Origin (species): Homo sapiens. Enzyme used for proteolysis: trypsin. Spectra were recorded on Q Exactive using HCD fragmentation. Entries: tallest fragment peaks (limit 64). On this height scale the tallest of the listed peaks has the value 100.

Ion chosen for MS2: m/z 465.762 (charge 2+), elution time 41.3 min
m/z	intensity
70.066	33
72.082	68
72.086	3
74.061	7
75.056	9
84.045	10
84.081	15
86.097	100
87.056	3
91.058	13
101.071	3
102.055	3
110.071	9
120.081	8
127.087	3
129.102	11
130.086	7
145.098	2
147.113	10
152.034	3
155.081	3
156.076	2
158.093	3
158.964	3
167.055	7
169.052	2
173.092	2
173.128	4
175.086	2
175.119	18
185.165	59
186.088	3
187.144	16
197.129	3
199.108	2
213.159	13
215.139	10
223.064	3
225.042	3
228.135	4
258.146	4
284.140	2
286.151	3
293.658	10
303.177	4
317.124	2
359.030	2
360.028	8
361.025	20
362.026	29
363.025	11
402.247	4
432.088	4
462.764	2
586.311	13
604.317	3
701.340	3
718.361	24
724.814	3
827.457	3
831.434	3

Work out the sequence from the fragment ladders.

In neutral form, the 2+ precursor at m/z 465.762 has a mass of 929.509 Da.

y ions, from the C-terminus, starting at water plus a proton (19.018):
y1 175.119: +156.101 = R
y2 303.177: +128.058 = Q
y3 402.247: +99.070 = V
y(n) 604.317: +202.070 = a gap, perhaps A + M, or D + S
y(n) 718.361: +114.044 = N
y(n) 831.434: +113.073 = L/I
From: last y ion; to: whole peptide (MH+); difference: 99.08 = V

That gives VLN[202.070]VQR; these steps do not settle the rest. Each L may be isoleucine.

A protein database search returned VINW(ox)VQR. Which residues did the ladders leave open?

202.070 Da is W(ox), whose residues add up to 202.074.
The whole peptide comes to 929.508 Da, against 929.509 measured.

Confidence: 90%
Fragment ions:
175.12 → y1
303.18 → y2
402.25 → y3
604.32 → y4
718.36 → y5
831.43 → y6
213.16 → b2
158.09 → y1-NH3
286.15 → y2-NH3
586.31 → y4-H2O
701.34 → y5-NH3
185.17 → a2
228.14 → int. IN
317.12 → int. NW(ox)
72.08 → imm(V)
84.05 → imm(Q-NH3)
86.10 → imm(L/I)
87.06 → imm(N)
101.07 → imm(Q)